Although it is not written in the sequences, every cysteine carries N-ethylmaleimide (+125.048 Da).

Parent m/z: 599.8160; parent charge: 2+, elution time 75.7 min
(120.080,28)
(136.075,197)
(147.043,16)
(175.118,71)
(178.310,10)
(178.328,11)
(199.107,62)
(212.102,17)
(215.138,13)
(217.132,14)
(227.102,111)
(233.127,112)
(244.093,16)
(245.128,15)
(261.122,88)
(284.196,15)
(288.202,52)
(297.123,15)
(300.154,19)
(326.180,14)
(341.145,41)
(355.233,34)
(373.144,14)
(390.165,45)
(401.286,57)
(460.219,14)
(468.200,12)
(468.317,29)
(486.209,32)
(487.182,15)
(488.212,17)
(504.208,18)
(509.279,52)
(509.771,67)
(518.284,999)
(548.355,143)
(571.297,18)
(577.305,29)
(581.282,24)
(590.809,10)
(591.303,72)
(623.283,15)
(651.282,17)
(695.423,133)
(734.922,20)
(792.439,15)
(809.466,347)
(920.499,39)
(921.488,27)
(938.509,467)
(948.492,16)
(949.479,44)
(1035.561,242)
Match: YPENFFILR, probability 0.75; or YPENFFLLR, probability 0.20
Neutral mass: 1197.617 Da
Fragment annotation, assuming the first: 518.284 y8²⁺, 938.509 y7, 809.466 y6, 1035.561 y8, 136.075 Imm-Y, 548.355 y4, 695.423 y5, 233.127 a2, 227.102 internal PE, 261.122 b2, 591.303 parent-NH3²⁺, 175.118 y1, 509.771 y8-NH3²⁺, 199.107 internal PE-CO, 401.286 y3, 509.279 y8-H2O²⁺, 288.202 y2, 390.165 b3, 341.145 internal PEN, 920.499 y7-H2O, 120.080 Imm-F, 921.488 y7-NH3, 504.208 b4, 488.212 internal PENF, 651.282 b5, 244.093 internal EN, 487.182 b4-NH3, 623.283 a5, 792.439 y6-NH3, 590.809 parent-H2O²⁺

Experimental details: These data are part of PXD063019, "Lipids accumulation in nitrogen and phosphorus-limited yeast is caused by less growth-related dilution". The study covers Yarrowia lipolytica and Rhodotorula toruloides. Recorded for this sample: strain: IFO0880; material: cells; method: label-free data-dependent acquisition, Orbitrap Fusion Lumos. Proteins were subjected to digestion with trypsin. Spectra were acquired by HCD fragmentation.